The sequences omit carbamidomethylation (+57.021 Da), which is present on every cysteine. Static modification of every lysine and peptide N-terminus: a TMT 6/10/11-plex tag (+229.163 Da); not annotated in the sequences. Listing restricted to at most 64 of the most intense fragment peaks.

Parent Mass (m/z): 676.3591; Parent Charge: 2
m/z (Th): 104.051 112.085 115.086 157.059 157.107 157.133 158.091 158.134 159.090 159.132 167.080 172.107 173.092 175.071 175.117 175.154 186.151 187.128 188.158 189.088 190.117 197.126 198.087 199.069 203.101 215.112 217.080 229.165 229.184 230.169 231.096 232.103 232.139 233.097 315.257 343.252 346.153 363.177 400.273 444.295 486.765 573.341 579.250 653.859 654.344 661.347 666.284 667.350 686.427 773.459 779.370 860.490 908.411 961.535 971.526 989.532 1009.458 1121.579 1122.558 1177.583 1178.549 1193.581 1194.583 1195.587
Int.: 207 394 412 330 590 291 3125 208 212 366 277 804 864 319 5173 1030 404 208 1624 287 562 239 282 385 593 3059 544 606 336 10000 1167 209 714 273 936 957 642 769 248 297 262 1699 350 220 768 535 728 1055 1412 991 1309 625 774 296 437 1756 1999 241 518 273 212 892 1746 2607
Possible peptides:
- LTEISSEMGR, probability 99%
Formula: C53[13C]4H99N14[15N]O20S
Calculated mass: 1350.7016 Da
Backbone bonds with an ion: 9 of 9
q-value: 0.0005
Measured neutral mass: 1350.704 Da
Order not shown by the fragments: none
Peak labels:
mz,ion
104.051,M immonium
112.085,R-NH3 immonium
157.059,int(SS-H2O)
157.107,y1-H2O
158.091,y1-NH3
175.071,int(SS)
175.117,y1
199.069,int(SE-H2O)
203.101,int(TE-CO)
215.112,y2-NH3
217.080,int(SE)
230.169,whole tag
231.096,int(TE)
232.139,y2
315.257,a1
343.252,b1
346.153,y3-NH3
363.177,y3
444.295,b2
573.341,b3
579.250,y5
666.284,y6
667.350,p-H2O^2+
686.427,b4
773.459,b5
779.370,y7
860.490,b6
908.411,y8
961.535,a7
971.526,b7-H2O
989.532,b7
1009.458,y9
1177.583,b9

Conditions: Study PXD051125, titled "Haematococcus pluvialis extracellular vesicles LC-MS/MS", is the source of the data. The study profiles the proteins of extracellular vesicles isolated from the culture medium of the microalga Haematococcus pluvialis at three growth stages (green vegetative motile, green nonmotile, red nonmotile cyst), grown under high light and sodium acetate stress. Two biological replicates per stage were TMT-labelled, pooled, and fractionated by HPLC before LC-MS/MS. Experimental condition: organism: Haematococcus pluvialis; material: extracellular vesicles from culture medium; treatment: high light (350 µmol/m2/s) and sodium acetate (45 mM) stress; extract: exosome protein extraction kit, tryptic peptides; method: TMT labelling, HPLC fractionation, LC-MS/MS. Digestion protease: trypsin.